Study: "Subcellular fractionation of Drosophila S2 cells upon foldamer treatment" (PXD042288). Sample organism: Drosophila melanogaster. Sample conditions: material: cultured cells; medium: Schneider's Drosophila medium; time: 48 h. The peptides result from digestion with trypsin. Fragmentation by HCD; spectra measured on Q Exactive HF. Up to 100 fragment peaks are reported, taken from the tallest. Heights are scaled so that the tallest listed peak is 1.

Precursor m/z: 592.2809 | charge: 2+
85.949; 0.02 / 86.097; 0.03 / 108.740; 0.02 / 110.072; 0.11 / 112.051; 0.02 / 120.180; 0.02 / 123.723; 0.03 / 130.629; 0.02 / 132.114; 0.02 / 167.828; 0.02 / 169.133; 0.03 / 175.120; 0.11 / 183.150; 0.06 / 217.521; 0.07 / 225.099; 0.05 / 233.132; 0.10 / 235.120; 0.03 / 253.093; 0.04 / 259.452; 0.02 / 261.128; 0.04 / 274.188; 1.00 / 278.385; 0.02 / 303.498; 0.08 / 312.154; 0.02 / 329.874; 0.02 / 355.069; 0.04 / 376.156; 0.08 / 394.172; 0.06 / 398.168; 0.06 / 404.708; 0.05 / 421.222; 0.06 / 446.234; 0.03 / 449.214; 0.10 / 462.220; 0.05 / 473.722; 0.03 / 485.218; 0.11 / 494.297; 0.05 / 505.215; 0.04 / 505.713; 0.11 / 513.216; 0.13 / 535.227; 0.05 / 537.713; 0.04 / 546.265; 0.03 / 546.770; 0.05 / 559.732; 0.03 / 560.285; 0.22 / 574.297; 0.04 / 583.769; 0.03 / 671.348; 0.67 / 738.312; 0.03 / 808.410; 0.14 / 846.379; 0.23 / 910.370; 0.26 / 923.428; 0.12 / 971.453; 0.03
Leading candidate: M[+15.9949]IDHPQGDVR (confidence 0.99)
PTMs: oxidation on M1 | Molecular formula: C48H78N16O17S | Backbone bonds with an ion: 7 of 9 | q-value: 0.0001
Ion assignments: y2 274.19 | y6 671.35 | b8 910.37 | b8-CH4SO 846.38 | prec-CH4SO^2 560.29 | y7 808.41 | b4 513.22 | y8 923.43 | immonium H 110.07 | a4 485.22 | y1 175.12 | a2 233.13 | b4-CH4SO 449.21 | b3 376.16 | int PQGD 398.17 | y8^2 462.22 | int DH-CO 225.10 | y7^2 404.71 | y5 574.30 | int DH 253.09 | b9^2 505.22 | b2 261.13 | b5-CH4SO 546.27 | immonium L/I 86.10 | prec-NH3^2 583.77 | int HP 235.12 | b6 738.31 | y4 446.23 | b3-CH4SO 312.15